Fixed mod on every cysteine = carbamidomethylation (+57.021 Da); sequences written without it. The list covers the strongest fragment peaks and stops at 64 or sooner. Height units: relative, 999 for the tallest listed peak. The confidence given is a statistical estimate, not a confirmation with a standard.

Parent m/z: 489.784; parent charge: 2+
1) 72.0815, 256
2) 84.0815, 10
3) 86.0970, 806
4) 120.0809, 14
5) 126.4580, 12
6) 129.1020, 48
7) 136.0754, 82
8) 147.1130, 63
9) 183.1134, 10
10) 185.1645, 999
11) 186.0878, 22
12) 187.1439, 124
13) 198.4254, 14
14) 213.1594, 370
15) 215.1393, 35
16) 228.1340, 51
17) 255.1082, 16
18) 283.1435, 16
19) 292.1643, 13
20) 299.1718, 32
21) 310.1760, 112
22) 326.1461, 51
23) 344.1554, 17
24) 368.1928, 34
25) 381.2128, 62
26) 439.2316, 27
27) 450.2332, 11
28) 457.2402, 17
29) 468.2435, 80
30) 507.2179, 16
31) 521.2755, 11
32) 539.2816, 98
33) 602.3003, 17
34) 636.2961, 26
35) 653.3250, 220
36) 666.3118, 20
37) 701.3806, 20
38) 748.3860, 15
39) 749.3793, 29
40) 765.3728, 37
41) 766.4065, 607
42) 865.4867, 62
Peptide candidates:
#1 LVLNASAYK (almost certain)
Modifications: none; Cleavages seen: 7 of 8; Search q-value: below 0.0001; Order not shown by the fragments: L1-V2
Interpreted peaks:
147.1130 y1
310.1760 y2
381.2128 y3
468.2435 y4
539.2816 y5
653.3250 y6
766.4065 y7
213.1594 b2
129.1020 y1-H2O
292.1643 y2-H2O
450.2332 y4-H2O
521.2755 y5-H2O
636.2961 y6-NH3
749.3793 y7-NH3
185.1645 a2
186.0878 internal-NA
228.1340 internal-LN
299.1718 internal-LNA
344.1554 internal-NASA
72.0815 imm. V
84.0815 imm. K-NH3
86.0970 imm. L/I
136.0754 imm. Y

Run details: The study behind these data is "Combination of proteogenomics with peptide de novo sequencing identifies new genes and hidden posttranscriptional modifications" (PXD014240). Sampled organism(s): Sordaria macrospora. Experimental condition: strain: R19027 (wild type); genotype: wild type; genome: PRJNA391581; material: mycelium; time: 7 days; medium: BMM liquid medium; method: trypsin digestion, pH 8. Enzyme: trypsin.